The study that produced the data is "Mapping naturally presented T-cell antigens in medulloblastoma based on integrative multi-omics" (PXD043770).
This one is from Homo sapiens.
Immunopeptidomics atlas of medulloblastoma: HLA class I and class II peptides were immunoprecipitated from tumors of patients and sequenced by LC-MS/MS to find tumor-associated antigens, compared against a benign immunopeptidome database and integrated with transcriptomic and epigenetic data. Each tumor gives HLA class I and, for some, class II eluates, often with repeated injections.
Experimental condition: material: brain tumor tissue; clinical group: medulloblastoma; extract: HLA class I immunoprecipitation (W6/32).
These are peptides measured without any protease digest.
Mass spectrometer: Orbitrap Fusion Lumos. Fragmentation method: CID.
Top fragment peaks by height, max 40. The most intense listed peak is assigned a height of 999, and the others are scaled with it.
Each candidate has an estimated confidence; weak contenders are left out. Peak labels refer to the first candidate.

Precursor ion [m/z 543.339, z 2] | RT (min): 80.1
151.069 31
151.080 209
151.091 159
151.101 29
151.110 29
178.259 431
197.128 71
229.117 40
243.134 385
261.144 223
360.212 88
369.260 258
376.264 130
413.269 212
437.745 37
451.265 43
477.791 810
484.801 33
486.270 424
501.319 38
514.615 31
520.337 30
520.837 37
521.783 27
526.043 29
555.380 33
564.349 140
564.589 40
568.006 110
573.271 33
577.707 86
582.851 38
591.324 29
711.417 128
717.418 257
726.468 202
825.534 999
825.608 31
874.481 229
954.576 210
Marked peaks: y2 +EL 261.144, y3 +V 360.212, y6 +PFL 717.418, b3 +RLV 369.260, b6 +PFL 726.468, b7 +V 825.534, b7++ 413.269, b8 +E 954.576, b8++ 477.791, y2-H2O 243.134, internal-VP 197.128, internal-VE 229.117
Candidate sequences:
  RLVPFLVEL 0.99
Modifications: none
Monoisotopic mass: 1084.6645 Da
Share of listed intensity explained: 59%
Backbone bonds with an ion: 4 of 8
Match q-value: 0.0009
Protein: Piezo-type mechanosensitive ion channel component 1 (PIEZO1, Q92508)
Protein's organism: Homo sapiens
Order not fixed by the main ion series: R1-V3, P4-L6